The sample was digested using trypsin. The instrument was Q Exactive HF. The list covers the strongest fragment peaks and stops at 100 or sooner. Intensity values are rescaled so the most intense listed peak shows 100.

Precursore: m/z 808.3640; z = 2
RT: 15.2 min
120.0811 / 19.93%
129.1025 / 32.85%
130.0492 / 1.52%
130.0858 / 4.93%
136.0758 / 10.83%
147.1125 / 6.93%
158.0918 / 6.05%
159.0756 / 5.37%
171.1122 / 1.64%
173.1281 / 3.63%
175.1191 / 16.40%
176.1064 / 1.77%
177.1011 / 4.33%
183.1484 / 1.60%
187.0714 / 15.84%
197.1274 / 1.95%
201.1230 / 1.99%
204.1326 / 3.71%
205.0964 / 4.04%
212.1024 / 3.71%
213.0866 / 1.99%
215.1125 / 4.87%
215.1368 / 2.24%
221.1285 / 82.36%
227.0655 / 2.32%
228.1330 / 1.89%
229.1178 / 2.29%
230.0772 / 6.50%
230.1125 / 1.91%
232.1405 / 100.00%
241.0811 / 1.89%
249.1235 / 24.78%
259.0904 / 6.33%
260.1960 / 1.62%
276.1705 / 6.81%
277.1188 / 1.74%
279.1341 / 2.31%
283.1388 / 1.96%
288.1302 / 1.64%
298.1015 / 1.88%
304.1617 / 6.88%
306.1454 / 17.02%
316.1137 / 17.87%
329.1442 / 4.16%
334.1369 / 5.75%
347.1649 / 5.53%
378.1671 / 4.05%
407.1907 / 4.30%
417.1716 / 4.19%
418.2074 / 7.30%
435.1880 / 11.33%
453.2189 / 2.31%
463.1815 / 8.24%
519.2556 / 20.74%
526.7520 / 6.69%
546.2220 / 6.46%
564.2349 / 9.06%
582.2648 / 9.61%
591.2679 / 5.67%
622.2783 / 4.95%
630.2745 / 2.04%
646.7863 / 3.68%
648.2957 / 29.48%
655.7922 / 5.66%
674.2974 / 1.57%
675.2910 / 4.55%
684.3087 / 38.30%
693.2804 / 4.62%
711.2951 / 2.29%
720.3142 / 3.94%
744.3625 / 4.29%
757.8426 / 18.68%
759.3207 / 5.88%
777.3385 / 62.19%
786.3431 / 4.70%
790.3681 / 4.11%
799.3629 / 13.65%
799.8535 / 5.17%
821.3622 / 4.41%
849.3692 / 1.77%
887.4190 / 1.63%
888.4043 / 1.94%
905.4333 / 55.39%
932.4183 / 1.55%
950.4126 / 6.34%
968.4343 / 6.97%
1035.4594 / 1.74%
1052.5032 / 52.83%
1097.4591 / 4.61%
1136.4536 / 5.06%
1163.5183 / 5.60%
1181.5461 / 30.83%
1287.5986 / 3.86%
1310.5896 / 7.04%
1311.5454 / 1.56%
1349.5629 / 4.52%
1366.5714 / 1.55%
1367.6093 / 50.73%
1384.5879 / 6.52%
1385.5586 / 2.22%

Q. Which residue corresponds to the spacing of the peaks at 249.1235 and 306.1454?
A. Between the peaks lies a gap of 57.0219, matching glycine (G), for which the residue mass is 57.0215.

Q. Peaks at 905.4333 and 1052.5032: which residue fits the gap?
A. The gap is 147.0699, which matches phenylalanine (F), residue mass 147.0684.

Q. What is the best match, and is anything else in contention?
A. TFGEEFKEETADGR
ID confidence: 99%
Close rivals: none found

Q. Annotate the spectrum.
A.
120.0811	imm(F)
158.0918	y1-NH3+
159.0756	int GE-CO
175.1191	y1+
177.1011	int FG-CO
187.0714	int GE
205.0964	int FG
215.1125	y2-NH3+
221.1285	a2+
232.1405	y2+
241.0811	int EE-H2O
249.1235	b2+
259.0904	int EE
276.1705	int FK
277.1188	int EF
298.1015	int GEE-H2O
306.1454	b3+
316.1137	int GEE
347.1649	y3+
407.1907	a4+
418.2074	y4+
435.1880	b4+
453.2189	y8++
463.1815	int FGEE
519.2556	y5+
526.7520	y9++
546.2220	b5-H2O+
564.2349	b5+
582.2648	y10-H2O++
646.7863	y11-H2O++
648.2957	y6+
655.7922	y11++
684.3087	y12++
711.2951	b6+
757.8426	y13++
759.3207	y7-H2O+
777.3385	y7+
799.3629	parent-H2O++
799.8535	parent-NH3++
887.4190	y8-H2O+
888.4043	y8-NH3+
905.4333	y8+
968.4343	b8+
1052.5032	y9+
1181.5461	y10+
1310.5896	y11+
1366.5714	b12-H2O+
1367.6093	y12+
1384.5879	b12+

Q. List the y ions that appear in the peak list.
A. y1, y2, y3, y4, y5, y6, y7, y8, y9, y10, y11, y12 and y13.

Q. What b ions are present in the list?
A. b2, b3, b4, b5, b6, b8 and b12.